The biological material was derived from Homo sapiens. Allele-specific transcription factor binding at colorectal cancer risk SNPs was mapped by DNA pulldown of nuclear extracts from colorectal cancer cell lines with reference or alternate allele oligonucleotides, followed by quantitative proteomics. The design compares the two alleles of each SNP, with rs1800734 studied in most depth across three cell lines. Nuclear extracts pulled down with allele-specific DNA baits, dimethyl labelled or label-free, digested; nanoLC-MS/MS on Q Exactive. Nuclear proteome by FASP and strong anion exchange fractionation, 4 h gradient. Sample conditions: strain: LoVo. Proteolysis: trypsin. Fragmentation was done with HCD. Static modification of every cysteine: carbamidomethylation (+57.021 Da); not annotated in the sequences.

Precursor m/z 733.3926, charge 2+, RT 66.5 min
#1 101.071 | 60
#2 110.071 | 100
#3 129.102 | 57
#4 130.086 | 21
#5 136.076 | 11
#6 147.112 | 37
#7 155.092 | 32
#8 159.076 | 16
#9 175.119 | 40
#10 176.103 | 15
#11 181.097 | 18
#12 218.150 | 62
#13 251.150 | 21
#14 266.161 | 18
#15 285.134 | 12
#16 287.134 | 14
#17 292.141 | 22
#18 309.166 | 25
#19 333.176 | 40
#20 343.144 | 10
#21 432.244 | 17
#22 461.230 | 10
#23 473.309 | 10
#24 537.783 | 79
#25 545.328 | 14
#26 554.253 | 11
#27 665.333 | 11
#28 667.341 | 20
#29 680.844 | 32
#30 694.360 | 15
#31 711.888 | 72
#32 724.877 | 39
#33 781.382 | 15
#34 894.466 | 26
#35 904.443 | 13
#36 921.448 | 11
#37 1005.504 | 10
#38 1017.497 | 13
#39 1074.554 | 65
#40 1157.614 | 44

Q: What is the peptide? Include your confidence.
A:
- (carb)-HKDLQQQLVDAK: 0.98

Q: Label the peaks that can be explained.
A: 110.071 = Imm-H, 218.150 = y2, 101.071 = Imm-Q, 129.102 = y1-H2O, 1157.614 = y10, 333.176 = y3, 724.877 = precursor-NH3 2+, 147.112 = y1, 309.166 = b2, 292.141 = b2-NH3, 130.086 = y1-NH3, 432.244 = y4, 545.328 = y5, 665.333 = b5, 921.448 = b7, 461.230 = b7 2+

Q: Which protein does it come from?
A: Alpha-taxilin (TXLNA, P40222), residues 329 to 340.

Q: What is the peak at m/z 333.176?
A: m/z 333.176 is y3: the last 3 residues (DAK), charge 1+.